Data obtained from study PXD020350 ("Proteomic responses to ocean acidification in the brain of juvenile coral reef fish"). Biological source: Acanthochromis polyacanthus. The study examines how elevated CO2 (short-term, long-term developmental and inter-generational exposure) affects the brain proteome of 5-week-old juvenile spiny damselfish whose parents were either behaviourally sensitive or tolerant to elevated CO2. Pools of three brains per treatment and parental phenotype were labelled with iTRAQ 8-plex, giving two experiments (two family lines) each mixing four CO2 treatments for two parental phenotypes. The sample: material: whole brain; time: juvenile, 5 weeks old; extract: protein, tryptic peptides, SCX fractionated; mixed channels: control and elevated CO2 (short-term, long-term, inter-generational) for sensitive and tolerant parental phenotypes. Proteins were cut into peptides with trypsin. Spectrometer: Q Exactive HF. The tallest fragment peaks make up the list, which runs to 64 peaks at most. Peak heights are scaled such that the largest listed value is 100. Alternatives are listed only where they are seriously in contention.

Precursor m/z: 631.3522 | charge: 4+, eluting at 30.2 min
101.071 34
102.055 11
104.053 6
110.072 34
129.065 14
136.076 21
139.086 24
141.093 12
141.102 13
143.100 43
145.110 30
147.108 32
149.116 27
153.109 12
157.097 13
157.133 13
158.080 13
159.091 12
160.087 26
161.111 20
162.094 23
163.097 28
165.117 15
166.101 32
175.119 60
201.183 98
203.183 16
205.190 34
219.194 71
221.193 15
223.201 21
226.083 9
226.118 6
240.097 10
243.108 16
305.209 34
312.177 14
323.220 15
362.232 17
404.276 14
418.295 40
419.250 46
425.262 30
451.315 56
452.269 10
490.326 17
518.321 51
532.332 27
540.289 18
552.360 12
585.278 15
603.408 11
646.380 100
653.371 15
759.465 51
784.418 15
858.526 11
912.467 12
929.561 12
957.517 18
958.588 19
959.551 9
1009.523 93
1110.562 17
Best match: [iTRAQ8plex]-GGVQLVALNQQTPGAMLDIHR (99%)
Modified residues: an iTRAQ 8-plex tag on the N-terminus
Chemical formula: C102[13C]7H184N33[15N]O32S
Monoisotopic mass: 2521.3742 Da
Precursor mass error: +2.2 ppm
Matched intensity: 42%
Bonds covered: 16 of 20
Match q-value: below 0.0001
Taxon: Acanthochromis polyacanthus
Measured neutral mass: 2521.380 Da
Peaks accounted for: y1 = 175.119; y2 = 312.177; y3 = 425.262; y4 = 540.289; y5 = 653.371; y6 = 784.418; y8 = 912.467; y9 = 1009.523; y10 = 1110.562; b1 = 362.232; b2 = 419.250; b3 = 518.321; b4 = 646.380; b5 = 759.465; b6 = 858.526; b7 = 929.561; a3 = 490.326; int(PGA) = 226.118; imm(Q) = 101.071; imm(M) = 104.053; imm(H) = 110.072; tag ion = 305.209